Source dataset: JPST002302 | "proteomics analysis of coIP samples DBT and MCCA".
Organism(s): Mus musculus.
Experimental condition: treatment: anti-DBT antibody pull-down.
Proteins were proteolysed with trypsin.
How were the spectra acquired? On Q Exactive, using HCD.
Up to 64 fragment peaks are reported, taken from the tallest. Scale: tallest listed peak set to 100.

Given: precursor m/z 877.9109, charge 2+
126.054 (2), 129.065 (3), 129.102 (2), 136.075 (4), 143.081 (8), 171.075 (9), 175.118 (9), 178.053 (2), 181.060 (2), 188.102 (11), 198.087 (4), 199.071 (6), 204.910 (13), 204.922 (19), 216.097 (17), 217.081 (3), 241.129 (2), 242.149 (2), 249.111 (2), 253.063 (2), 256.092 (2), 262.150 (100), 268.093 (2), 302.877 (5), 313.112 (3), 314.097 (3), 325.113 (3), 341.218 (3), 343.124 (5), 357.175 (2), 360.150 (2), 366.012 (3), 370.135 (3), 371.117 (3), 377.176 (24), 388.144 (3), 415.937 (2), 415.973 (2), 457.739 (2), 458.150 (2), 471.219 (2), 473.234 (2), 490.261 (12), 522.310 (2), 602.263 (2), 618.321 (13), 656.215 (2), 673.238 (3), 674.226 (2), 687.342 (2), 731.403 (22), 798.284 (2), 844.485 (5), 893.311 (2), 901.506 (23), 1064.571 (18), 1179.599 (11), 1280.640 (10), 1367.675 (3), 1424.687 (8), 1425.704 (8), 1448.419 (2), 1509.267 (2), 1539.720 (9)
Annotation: Y immonium = 136.075, y1 = 175.118, a2 = 188.102, b2-H2O = 198.087, b2-NH3 = 199.071, b2 = 216.097, int TD = 217.081, int LQ = 242.149, y2 = 262.150, b3-H2O = 313.112, b3-NH3 = 314.097, int QIN(deam) = 357.175, y3-NH3 = 360.150, b4-H2O = 370.135, b4-NH3 = 371.117, y3 = 377.176, b4 = 388.144, b5-NH3 = 458.150, y4-NH3 = 473.234, y4 = 490.261, y5 = 618.321, b7-H2O = 673.238, b7-NH3 = 674.226, y6 = 731.403, y7 = 844.485, y8 = 901.506, y9 = 1064.571, y10 = 1179.599, y11 = 1280.640, y12 = 1367.675, y13 = 1424.687, y14 = 1539.720
First choice: NTDGSTDYGILQIN(deam)SR - almost certain, 99%
Mods: deamidation on N14; Monoisotopic mass: 1753.8119 Da; Precursor error: -2.6 ppm; Share of listed intensity explained: 74%; Backbone bonds with an ion: 14 of 15; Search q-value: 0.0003; Taxon: Gallus gallus; Precursor neutral mass: 1753.807 Da